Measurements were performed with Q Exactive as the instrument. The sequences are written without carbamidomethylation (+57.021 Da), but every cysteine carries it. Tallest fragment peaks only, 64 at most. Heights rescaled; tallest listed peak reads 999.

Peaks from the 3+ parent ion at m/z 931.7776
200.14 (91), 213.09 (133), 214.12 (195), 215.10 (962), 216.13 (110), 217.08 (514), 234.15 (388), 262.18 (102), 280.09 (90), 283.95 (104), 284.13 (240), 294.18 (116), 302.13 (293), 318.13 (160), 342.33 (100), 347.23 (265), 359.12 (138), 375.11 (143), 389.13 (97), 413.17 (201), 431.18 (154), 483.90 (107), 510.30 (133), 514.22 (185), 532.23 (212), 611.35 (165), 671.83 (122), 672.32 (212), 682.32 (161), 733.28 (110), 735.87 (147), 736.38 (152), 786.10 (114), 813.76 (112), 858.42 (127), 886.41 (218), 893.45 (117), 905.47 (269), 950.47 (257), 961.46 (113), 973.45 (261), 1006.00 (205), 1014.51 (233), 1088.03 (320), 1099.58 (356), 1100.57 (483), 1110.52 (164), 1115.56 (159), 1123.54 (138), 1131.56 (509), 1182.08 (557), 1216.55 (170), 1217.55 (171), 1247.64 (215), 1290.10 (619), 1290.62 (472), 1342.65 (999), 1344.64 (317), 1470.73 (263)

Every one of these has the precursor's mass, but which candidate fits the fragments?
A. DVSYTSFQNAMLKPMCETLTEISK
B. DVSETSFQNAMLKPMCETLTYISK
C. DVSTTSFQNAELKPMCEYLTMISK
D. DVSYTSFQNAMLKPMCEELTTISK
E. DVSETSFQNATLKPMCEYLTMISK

It's B: DVSETSFQNAMLKPMCETLTYISK.

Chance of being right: 99%
Fragment assignments:
234.15,y2
347.23,y3
510.30,y4
611.35,y5
1342.65,y11
671.83,y11 2+
1470.73,y12
735.87,y12 2+
893.45,y15 2+
950.47,y16 2+
1014.51,y17 2+
1088.03,y18 2+
1131.56,y19 2+
1182.08,y20 2+
1290.10,y22 2+
215.10,b2
302.13,b3
431.18,b4
532.23,b5
216.13,y2-H2O
1006.00,y17-NH3 2+
284.13,b3-H2O
413.17,b4-H2O
514.22,b5-H2O
217.08,SE internal
318.13,SET internal
389.13,PMC internal
736.38,y12 2+ 13C
1290.62,y22 2+ 13C